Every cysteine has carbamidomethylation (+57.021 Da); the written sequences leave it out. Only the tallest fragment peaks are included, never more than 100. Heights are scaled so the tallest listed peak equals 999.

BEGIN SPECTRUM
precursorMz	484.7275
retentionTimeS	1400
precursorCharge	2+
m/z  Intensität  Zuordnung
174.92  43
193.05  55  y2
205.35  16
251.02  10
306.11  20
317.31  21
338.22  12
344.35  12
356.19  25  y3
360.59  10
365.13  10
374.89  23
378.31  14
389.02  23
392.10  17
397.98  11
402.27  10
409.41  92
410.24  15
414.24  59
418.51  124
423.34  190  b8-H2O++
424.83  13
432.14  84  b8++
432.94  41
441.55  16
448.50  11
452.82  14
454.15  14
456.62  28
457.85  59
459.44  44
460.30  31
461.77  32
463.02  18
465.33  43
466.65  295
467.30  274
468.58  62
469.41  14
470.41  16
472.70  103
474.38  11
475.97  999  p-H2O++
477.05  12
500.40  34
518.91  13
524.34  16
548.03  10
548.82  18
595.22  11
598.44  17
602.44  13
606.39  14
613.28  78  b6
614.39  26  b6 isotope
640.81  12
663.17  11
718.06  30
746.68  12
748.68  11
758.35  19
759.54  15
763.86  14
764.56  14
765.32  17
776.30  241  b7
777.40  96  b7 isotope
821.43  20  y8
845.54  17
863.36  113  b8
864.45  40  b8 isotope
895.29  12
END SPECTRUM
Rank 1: FGTGHIYSS - confident, 99%
Modifications: none; Elemental formula: C44H61N11O14; Theoretical neutral mass: 967.4399 Da; Precursor error: +0.5 ppm; Matched intensity: 49%; Backbone bonds with an ion: 4 of 8; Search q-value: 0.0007; Order not fixed by the main ion series: G2-I6

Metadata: The sample under study is from Verticillium longisporum. Conditions of this sample: strain: Vl43; material: culture supernatant (exoproteome); medium: simulated xylem medium; time: 4 days in test medium after 4 days pre-culture. For digestion, trypsin was used. The instrument in this experiment was LTQ Orbitrap Velos; ions were fragmented by CID. Fragment masses are of low resolution, good to about 0.5 m/z.